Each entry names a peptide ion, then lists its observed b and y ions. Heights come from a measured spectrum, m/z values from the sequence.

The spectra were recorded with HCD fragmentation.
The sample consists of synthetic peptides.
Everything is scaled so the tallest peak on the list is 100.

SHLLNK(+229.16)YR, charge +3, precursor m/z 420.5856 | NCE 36
175.119 / 90 "y1"
225.098 / 57 "b2"
338.182 / 11 "y2"
348.224 / 2 "y3²⁺"
405.245 / 12 "y4²⁺"
461.787 / 54 "y5²⁺"
518.329 / 100 "y6²⁺"
586.859 / 2 "y7²⁺"
809.483 / 3 "y4"

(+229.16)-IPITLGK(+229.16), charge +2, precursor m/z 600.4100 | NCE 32
343.254 / 69 "b1"
376.276 / 2 "y1"
429.287 / 5 "y6²⁺"
433.297 / 9 "y2"
440.307 / 1 "b2"
546.381 / 6 "y3"
553.391 / 3 "b3"
647.429 / 11 "y4"
654.439 / 2 "b4"
760.513 / 2 "y5"
767.523 / 2 "b5"
857.566 / 100 "y6"

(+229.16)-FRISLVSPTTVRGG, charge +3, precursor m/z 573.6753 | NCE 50
133.061 / 13 "y2"
267.173 / 93 "b2²⁺"
289.162 / 47 "y3"
323.716 / 15 "b3²⁺"
367.232 / 51 "b4²⁺"
377.239 / 71 "b1"
388.230 / 42 "y4"
423.774 / 55 "b5²⁺"
473.308 / 40 "b6²⁺"
489.278 / 58 "y5"
516.824 / 65 "b7²⁺"
533.340 / 24 "b2"
590.326 / 100 "y6"
687.378 / 96 "y7"
733.456 / 24 "b4"
774.410 / 65 "y8"
846.540 / 25 "b5"
873.479 / 15 "y9"
1073.595 / 22 "y11"

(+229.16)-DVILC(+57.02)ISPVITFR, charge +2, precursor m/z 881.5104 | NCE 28
175.119 / 31 "y1"
322.187 / 7 "y2"
345.197 / 63 "b1"
423.235 / 20 "y3"
444.266 / 85 "b2"
536.319 / 7 "y4"
557.350 / 100 "b3"
670.434 / 69 "b4"
732.440 / 28 "y6"
819.472 / 55 "y7"
830.464 / 38 "b5"
932.556 / 23 "y8"
943.548 / 39 "b6"
1030.580 / 27 "b7"
1092.587 / 44 "y9"
1205.671 / 38 "y10"
1226.702 / 7 "b9"
1318.755 / 27 "y11"
1339.786 / 6 "b10"
1417.824 / 11 "y12"

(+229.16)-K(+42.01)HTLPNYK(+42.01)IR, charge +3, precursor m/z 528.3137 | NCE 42
175.119 / 26 "y1"
269.171 / 82 "b2²⁺"
288.203 / 11 "y2"
311.190 / 14 "y4²⁺"
319.695 / 50 "b3²⁺"
376.237 / 2 "b4²⁺"
400.276 / 61 "b1"
416.737 / 7 "y6²⁺"
458.309 / 14 "y3"
537.335 / 51 "b2"
621.372 / 27 "y4"
638.382 / 18 "b3"
735.415 / 42 "y5"
751.466 / 5 "b4"
832.468 / 100 "y6"
945.552 / 4 "y7"
1046.599 / 2 "y8"

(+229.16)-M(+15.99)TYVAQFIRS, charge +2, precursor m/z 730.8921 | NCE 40
106.050 / 2 "y1"
262.151 / 20 "y2"
375.235 / 19 "y3"
377.206 / 12 "b1"
478.253 / 8 "b2"
522.303 / 12 "y4"
641.317 / 17 "b3"
650.362 / 11 "y5"
721.399 / 27 "y6"
740.385 / 16 "b4"
811.422 / 11 "b5"
820.468 / 20 "y7"
939.481 / 10 "b6"
983.531 / 100 "y8"
1084.579 / 40 "y9"